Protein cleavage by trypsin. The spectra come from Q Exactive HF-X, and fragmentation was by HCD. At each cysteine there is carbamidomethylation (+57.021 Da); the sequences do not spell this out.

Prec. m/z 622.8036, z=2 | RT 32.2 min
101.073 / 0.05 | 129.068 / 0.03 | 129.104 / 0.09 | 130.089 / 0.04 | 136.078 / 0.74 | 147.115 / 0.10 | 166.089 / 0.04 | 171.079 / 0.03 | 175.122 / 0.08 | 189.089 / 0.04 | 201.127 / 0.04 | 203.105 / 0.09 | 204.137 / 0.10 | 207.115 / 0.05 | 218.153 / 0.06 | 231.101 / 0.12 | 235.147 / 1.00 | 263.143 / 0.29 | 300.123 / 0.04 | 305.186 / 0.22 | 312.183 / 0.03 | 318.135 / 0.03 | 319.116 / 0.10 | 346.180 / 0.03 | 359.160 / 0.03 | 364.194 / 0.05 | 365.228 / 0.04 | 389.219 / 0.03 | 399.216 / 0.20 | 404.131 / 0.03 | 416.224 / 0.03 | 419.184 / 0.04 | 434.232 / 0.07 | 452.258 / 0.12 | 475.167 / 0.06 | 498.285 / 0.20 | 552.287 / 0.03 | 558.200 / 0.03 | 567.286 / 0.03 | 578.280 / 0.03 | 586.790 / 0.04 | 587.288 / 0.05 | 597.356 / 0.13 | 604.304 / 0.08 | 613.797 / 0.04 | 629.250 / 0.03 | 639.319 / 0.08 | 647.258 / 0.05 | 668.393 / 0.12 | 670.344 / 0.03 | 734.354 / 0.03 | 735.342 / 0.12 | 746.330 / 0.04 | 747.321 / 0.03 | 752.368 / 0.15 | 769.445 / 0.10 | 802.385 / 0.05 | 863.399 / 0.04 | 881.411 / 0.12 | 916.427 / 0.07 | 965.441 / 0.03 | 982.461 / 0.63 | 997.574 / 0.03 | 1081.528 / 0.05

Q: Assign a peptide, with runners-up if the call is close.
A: YVTEQGDSFAK
Match confidence: near certain

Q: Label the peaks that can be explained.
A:
101.073  imm Q
129.104  y1-H2O
130.089  y1-NH3
136.078  imm Y
147.115  y1
201.127  y2-NH3
203.105  internal-TE-CO
218.153  y2
231.101  internal-TE
235.147  a2
263.143  b2
346.180  b3-H2O
359.160  internal-TEQ
364.194  b3
452.258  y4
567.286  y5
613.797  prec-H2O^2
734.354  y7-H2O
735.342  y7-NH3
752.368  y7
863.399  y8-H2O
881.411  y8
965.441  y9-NH3
982.461  y9
1081.528  y10
Probably co-isolated: ESINYSYNQK [z=2] - y3 389.219, y4 552.287, y5 639.319, y6 802.385, y7 916.427